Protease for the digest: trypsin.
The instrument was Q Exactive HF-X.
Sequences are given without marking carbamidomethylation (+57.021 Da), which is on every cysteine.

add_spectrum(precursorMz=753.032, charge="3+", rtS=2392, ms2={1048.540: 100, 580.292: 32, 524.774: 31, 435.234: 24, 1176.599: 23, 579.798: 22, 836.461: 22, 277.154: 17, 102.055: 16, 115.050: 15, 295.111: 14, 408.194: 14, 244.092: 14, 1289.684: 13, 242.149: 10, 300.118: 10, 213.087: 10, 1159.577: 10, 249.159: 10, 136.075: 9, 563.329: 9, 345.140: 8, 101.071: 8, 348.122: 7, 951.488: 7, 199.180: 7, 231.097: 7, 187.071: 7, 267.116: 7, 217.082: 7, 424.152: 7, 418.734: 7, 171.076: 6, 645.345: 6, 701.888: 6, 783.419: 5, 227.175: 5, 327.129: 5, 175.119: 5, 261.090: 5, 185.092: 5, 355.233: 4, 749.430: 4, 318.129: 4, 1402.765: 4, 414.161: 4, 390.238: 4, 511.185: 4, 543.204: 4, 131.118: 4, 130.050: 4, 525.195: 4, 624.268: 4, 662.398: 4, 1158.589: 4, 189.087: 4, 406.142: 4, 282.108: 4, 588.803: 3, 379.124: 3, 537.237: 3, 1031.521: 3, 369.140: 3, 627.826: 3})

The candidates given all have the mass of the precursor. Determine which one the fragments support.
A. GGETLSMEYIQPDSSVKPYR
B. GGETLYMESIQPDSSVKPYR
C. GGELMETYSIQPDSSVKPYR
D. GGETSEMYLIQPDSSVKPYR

GGETSEMYLIQPDSSVKPYR, listed as D. In terms of matched b and y ions, the counts are 17 for A, 17 for B, 16 for C and 20 for D.

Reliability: 99%
Peak labels: 101.071 immonium Q | 102.055 immonium E | 115.050 b2 | 136.075 immonium Y | 171.076 TS-H2O internal | 175.119 y1 | 185.092 PD-CO internal | 187.071 GE internal | 189.087 TS internal | 199.180 LI-CO internal | 213.087 PD internal | 217.082 SE internal | 227.175 LI internal | 231.097 ET internal | 242.149 IQ internal | 244.092 b3 | 249.159 YL-CO internal | 261.090 EM internal | 267.116 MY-CO internal | 277.154 YL internal | 282.108 PDS-H2O internal | 295.111 MY internal | 300.118 PDS internal | 318.129 ETS internal | 327.129 b4-H2O | 345.140 b4 | 348.122 SEM internal | 355.233 LIQ internal | 390.238 YLI internal | 406.142 EMY-H2O internal | 408.194 MYL internal | 414.161 b5-H2O | 418.734 y7(2+) | 424.152 EMY internal | 435.234 y3 | 511.185 SEMY internal | 524.774 y9(2+) | 537.237 EMYL internal | 543.204 b6-H2O | 563.329 y4 | 579.798 y10-H2O(2+) | 580.292 y10-NH3(2+) | 588.803 y10(2+) | 645.345 y11(2+) | 662.398 y5 | 701.888 y12(2+) | 749.430 y6 | 783.419 y13(2+) | 836.461 y7 | 951.488 y8 | 1031.521 y9-NH3 | 1048.540 y9 | 1158.589 y10-H2O | 1159.577 y10-NH3 | 1176.599 y10 | 1289.684 y11 | 1402.765 y12